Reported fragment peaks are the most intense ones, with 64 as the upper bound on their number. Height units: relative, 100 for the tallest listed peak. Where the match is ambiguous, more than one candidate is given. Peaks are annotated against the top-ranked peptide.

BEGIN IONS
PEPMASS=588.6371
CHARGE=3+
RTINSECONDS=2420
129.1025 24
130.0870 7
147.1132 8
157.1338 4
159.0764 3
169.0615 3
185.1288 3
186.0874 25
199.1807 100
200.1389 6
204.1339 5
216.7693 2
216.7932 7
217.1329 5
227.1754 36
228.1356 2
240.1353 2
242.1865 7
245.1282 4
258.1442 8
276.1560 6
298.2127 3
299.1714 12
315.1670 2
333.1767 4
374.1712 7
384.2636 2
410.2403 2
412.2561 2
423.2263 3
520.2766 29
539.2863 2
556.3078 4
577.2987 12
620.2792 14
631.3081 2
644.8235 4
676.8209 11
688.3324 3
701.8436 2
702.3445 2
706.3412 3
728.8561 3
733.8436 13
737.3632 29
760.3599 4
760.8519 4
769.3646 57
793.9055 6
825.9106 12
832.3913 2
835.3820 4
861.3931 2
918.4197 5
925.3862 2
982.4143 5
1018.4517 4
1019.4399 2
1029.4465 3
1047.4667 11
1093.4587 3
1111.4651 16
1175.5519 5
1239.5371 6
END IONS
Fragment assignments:
129.1025 y1-H2O
130.0870 y1-NH3
147.1132 y1
157.1338 int. LA-CO
185.1288 int. LA
186.0874 int. AN
199.1807 a2
200.1389 int. NL-CO
217.1329 int. PF-CO
227.1754 b2
228.1356 int. NL
242.1865 int. LK
245.1282 int. PF
258.1442 y2-H2O
276.1560 y2
298.2127 b3
299.1714 int. LAN
374.1712 int. PFE
384.2636 a4
412.2561 b4
423.2263 y3
520.2766 y4
620.2792 y9^2
644.8235 y10-CH4SO^2
676.8209 y10^2
688.3324 y5-H2O
701.8436 y11-CH4SO^2
702.3445 y11-CH4SO^2 M+1
706.3412 y5
733.8436 y11^2
737.3632 y12-CH4SO^2
760.3599 y12-H2O^2
760.8519 y12-NH3^2
769.3646 y12^2
793.9055 y13-CH4SO^2
825.9106 y13^2
835.3820 y6
918.4197 y7-CH4SO
982.4143 y7
1047.4667 y8-CH4SO
1093.4587 y8-H2O
1111.4651 y8
1175.5519 y9-CH4SO
Assignment: LLANLKEM(+15.99)EE(+57.02)PFEK
Match confidence: 60%
Alternative assignments: LLANLKEM(+15.99)EEPFE(+57.02)K (5%)
Too few site-determining ions to place the modification firmly.
Observed mass: 1762.889 Da

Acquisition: The sample under study is from Homo sapiens. Peptides were generated by digestion with trypsin. Data were collected with HCD fragmentation on Q Exactive.